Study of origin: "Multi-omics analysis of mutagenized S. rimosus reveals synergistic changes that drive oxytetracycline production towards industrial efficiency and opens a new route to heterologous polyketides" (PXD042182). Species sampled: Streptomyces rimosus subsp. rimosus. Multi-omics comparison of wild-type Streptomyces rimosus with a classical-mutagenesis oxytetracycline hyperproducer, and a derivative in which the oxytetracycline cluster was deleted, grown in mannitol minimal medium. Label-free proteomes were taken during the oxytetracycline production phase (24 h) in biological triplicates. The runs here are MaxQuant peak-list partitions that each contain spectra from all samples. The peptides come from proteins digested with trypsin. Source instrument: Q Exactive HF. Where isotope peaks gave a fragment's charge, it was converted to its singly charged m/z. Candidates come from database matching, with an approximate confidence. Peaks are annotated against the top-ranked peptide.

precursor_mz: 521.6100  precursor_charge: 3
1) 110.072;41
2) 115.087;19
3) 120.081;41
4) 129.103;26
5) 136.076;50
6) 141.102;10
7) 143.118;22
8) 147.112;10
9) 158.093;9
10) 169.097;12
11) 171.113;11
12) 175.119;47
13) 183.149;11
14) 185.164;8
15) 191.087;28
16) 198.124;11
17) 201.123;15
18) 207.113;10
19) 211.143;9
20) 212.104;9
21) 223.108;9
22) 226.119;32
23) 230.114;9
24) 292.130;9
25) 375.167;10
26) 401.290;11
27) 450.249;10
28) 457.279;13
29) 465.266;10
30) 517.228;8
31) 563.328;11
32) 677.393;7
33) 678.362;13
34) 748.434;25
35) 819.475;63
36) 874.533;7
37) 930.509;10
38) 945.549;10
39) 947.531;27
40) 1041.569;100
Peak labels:
175.119 → y1 +R
450.249 → y4 +AGF
563.328 → y5 +L
678.362 → y6 +D
947.531 → y9 +VAV
171.113 → b2 +AV
158.093 → y1-NH3
930.509 → y9-NH3
465.266 → y9-H2O 2+
143.118 → a2
120.081 → immonium F
First choice: AVTSGEAVAVDLAGFR - 0.90
PTMs: none
Chemical formula: C68H111N19O23
Monoisotopic mass: 1561.8100 Da
Precursor error: -1.2 ppm
Bond coverage: 6 of 15
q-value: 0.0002
Neutral mass: 1561.808 Da
Order not fixed by the main ion series: A1-V2, T3-A7, V8-V10, A13-F15